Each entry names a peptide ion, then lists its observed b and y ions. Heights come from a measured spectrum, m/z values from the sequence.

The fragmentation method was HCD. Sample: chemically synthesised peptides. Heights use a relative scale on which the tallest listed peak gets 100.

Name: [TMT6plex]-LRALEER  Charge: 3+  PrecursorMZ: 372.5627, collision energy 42
175.12	100	y1
250.18	32	b2^2
285.70	9	b3^2
304.16	69	y2
342.24	10	b4^2
343.25	32	b1
387.22	4	y6^2
406.76	7	b5^2
433.20	30	y3
499.36	2	b2
546.29	16	y4
617.33	22	y5

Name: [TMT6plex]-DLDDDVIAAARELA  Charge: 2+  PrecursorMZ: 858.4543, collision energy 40
203.14	4	y2
345.20	70	b1
458.28	10	b2
488.28	7	y4
559.32	7	y5
573.31	39	b3
630.36	11	y6
688.34	27	b4
692.87	9	b11^2
701.39	12	y7
757.39	5	b12^2
803.36	100	b5
814.48	12	y8
902.43	63	b6
913.55	52	y9
1015.51	17	b7
1028.57	28	y10
1086.55	13	b8
1143.60	17	y11
1157.59	4	b9
1228.63	2	b10
1258.63	5	y12
1371.71	8	y13

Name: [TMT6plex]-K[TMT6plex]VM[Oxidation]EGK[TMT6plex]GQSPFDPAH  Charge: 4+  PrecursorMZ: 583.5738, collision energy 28
156.08	61	y1
227.11	5	y2
294.22	1	b1^2
324.17	33	y3
521.32	3	b8^3
550.33	8	b9^3
631.70	5	b11^3
670.04	100	b12^3
702.39	8	b13^3
726.07	40	b14^3
824.99	2	b9^2
1004.56	1	b12^2

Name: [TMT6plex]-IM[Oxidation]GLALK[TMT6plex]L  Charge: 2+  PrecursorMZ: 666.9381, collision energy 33
343.25	100	b1
489.36	25	y2
601.39	75	b7^2
602.44	25	y3
673.48	50	y4
843.59	50	y6
990.62	25	y7

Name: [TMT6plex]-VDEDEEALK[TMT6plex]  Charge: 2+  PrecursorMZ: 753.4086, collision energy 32
329.24	55	b1
376.28	100	y1
444.27	92	b2
489.36	37	y2
560.40	51	y3
573.31	25	b3
688.34	85	b4
689.44	24	y4
817.38	25	b5
818.48	53	y5
933.51	17	y6
946.42	37	b6
1017.46	38	b7
1062.55	29	y7
1130.54	29	b8
1177.58	34	y8

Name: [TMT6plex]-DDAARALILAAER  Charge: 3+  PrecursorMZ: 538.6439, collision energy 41
175.12	100	y1
304.16	4	y2
345.20	19	b1
375.20	10	y3
379.70	30	b5^2
415.22	8	b6^2
446.24	37	y4
460.22	58	b2
471.76	23	b7^2
506.82	4	y9^2
528.31	45	b8^2
531.26	34	b3
559.32	61	y5
577.85	69	y11^2
584.85	54	b9^2
602.30	20	b4
620.37	66	b10^2
635.37	32	y12^2
655.89	28	b11^2
672.40	37	y6
720.41	20	b12^2
785.49	20	y7
856.53	28	y8
942.52	1	b7
1055.60	3	b8

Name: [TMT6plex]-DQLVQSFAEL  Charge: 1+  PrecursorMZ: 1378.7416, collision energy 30
345.20	18	b1
473.26	27	b2
586.34	58	b3
685.41	100	b4
694.34	3	y6
813.47	84	b5
900.50	55	b6
1034.55	2	y9
1047.57	45	b7
1118.60	55	b8
1247.65	76	b9

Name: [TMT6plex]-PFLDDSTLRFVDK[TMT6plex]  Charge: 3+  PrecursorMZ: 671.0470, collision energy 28
376.28	34	y1
474.29	3	b2
491.30	9	y2
590.37	4	y3
597.86	100	y8^2
637.85	11	b9^2
655.37	54	y9^2
702.40	21	b4
712.88	2	y10^2
737.44	7	y4
760.92	2	b11^2
769.42	4	y11^2
817.43	31	b5
818.43	37	b12^2
842.96	3	y12^2
1005.51	2	b7